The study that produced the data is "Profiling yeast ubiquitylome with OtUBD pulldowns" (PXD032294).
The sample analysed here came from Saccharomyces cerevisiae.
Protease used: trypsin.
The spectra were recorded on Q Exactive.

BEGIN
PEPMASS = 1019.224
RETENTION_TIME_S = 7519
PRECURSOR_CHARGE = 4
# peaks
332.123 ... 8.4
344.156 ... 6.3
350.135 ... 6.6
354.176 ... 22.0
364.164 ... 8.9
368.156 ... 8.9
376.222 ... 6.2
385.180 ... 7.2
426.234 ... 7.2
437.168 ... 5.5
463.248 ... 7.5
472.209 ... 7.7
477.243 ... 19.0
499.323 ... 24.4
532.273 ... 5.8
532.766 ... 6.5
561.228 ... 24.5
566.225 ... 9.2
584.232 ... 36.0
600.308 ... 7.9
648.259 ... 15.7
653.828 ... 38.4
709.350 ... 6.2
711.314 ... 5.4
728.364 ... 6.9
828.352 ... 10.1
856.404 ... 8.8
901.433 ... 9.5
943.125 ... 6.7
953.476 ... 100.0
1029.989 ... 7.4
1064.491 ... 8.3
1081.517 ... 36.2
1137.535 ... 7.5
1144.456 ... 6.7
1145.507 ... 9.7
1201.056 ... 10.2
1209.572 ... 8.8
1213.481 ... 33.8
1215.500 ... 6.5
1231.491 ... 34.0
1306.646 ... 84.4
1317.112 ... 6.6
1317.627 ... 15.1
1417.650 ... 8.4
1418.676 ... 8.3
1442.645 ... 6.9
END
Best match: FSFSDPFSNDSPLSQQQSQQQQQQPQQPQQHSTQK, fairly high
Modifications: none
Calculated mass: 4072.8536 Da
Cleavages seen: 13 of 34
From protein: Protein WHI3 (WHI3, P34761)
Protein positions: 233-267
Taxon: Saccharomyces cerevisiae
Observed mass: 4072.867 Da
Marked peaks: y3 = 376.22; y4 = 463.25; y5 = 600.31; y6 = 728.36; y8 = 953.48; y8^2 = 477.24; y9 = 1081.52; y11 = 1306.65; y11^2 = 653.83; y20^2 = 1209.57; y22^2 = 1317.11; b5 = 584.23; b7 = 828.35; b10 = 1144.46; b11 = 1231.49; y9-17 = 1064.49; y9-18^2 = 532.27; y9-17^2 = 532.77; y12-17^2 = 709.35; y15-17^2 = 901.43; y20-17^2 = 1201.06; b3-18 = 364.16; b5-18 = 566.23; b11-18 = 1213.48; a3 = 354.18; int. FSD-18 = 332.12; int. SQQ = 344.16; int. FSD = 350.14; int. QQQ = 385.18; int. PLSQ = 426.23; int. SFSD = 437.17; int. SQQQ = 472.21; int. PFSND = 561.23; int. PFSNDS = 648.26